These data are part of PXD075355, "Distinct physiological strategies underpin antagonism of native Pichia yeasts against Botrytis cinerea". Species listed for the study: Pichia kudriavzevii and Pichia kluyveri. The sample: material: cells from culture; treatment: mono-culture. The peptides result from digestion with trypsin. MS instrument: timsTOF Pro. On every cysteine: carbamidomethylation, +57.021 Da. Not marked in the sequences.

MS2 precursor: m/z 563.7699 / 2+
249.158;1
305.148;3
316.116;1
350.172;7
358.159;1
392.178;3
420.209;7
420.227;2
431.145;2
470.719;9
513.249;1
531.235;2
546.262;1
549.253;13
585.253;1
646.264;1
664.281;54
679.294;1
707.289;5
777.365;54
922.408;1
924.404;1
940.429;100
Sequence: SVYLDEADSK
Posterior probability: 99%
Competing matches: nothing close
Monoisotopic mass: 1125.5190 Da; Precursor error: +5.6 ppm; Share of listed intensity explained: 92%; Bonds covered: 5 of 9; Neutral mass: 1125.525 Da
Peak identities: internal DEA (316.116) | b3 (350.172) | internal LDE (358.159) | y4 (420.209) | internal DEAD (431.145) | y8^2 (470.719) | y5 (549.253) | y6-H2O (646.264) | y6 (664.281) | y7 (777.365) | y8 (940.429)